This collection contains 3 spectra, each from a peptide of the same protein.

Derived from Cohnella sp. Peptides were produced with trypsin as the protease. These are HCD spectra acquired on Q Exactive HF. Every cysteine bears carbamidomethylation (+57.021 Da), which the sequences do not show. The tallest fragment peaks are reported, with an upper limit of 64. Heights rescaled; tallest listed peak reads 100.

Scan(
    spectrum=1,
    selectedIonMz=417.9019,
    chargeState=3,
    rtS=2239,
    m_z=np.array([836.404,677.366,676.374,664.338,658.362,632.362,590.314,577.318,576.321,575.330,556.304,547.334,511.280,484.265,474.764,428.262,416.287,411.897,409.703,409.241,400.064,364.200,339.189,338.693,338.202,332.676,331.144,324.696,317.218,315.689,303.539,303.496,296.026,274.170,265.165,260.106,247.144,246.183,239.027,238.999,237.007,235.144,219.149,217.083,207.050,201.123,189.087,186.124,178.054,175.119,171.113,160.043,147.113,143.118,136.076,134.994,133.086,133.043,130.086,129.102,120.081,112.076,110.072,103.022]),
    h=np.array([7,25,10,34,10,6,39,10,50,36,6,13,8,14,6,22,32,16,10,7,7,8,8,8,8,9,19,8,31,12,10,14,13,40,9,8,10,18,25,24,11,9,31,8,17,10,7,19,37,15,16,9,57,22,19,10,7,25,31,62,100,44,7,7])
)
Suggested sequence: LRGTFTCVAVK
Probability: 99%
Runners-up: none
Peak annotations:
147.113	y1
246.183	y2
317.218	y3
416.287	y4
576.321	y5
677.366	y6
339.189	y6^2
428.262	b4
575.330	b5
676.374	b6
338.693	b6^2
836.404	b7
129.102	y1-H2O
130.086	y1-NH3
658.362	b6-H2O
409.703	b7-H2O^2
547.334	a5
411.897	parent-H2O^3
331.144	CVA internal
120.081	F immonium
133.043	C(cam) immonium

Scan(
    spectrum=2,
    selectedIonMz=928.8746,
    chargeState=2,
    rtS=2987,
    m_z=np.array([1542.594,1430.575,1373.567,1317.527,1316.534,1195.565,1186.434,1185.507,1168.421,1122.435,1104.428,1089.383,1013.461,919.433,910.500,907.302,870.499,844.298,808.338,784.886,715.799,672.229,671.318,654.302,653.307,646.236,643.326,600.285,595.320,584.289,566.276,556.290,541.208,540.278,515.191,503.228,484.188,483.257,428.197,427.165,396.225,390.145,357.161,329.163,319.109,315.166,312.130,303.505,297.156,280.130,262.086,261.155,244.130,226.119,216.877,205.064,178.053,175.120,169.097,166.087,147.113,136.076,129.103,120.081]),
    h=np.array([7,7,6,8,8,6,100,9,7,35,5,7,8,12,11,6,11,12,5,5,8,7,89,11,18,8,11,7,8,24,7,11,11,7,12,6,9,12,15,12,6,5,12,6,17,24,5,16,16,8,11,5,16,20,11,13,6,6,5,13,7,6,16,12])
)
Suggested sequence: DKAPAGMPGGMGDMGGM(+15.99)GGF
Probability: 99%
Runners-up: none
Peak annotations:
166.087	y1
280.130	y3
427.165	y4
484.188	y5
541.208	y6
844.298	y9
1089.383	y12
1186.434	y13
1542.594	y17
244.130	b2
315.166	b3
483.257	b5
540.278	b6
671.318	b7
1013.461	b11
1185.507	b13
1316.534	b14
1373.567	b15
1430.575	b16
715.799	b16^2
1122.435	y13-CH4SO
1168.421	y13-H2O
226.119	b2-H2O
297.156	b3-H2O
653.307	b7-H2O
643.326	a7
169.097	AP internal
205.064	GM(+15.99) internal
262.086	GGM(+15.99) internal
319.109	GGM(+15.99)G internal
357.161	PAGM internal
515.191	PGGMGD internal
120.081	F immonium
1317.527	b14 iso1

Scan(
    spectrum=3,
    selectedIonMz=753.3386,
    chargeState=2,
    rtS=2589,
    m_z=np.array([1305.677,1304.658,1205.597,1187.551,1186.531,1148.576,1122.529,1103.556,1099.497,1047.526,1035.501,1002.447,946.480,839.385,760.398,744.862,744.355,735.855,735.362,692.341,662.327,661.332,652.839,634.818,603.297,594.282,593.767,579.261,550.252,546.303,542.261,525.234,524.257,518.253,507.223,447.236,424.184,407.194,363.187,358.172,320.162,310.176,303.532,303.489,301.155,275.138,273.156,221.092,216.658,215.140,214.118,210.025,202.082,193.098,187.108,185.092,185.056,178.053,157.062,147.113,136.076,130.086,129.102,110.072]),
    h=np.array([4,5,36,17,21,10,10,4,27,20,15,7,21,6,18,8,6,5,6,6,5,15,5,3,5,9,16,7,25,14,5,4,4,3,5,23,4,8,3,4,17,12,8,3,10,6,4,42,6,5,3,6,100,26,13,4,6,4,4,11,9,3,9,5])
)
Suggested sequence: GYVSPYM(+15.99)ITDTDK
Probability: 90%
Runners-up: none
Peak annotations:
147.113	y1
363.187	y3
579.261	y5
692.341	y6
839.385	y7
1002.447	y8
1099.497	y9
550.252	y9^2
1186.531	y10
593.767	y10^2
221.092	b2
320.162	b3
407.194	b4
129.102	y1-H2O
130.086	y1-NH3
1035.501	y9-CH4SO
518.253	y9-CH4SO^2
1122.529	y10-CH4SO
193.098	a2
136.076	Y immonium

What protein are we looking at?
Chaperonin GroEL (groL, A0ABT6TC91, Cohnella hashimotonis).

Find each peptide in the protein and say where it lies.
GYVSPYMITDTDK (196-208), LRGTFTCVAVK (265-275), DKAPAGMPGGMGDMGGMGGF (525-544).

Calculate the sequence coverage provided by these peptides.
44/544 residues (8%).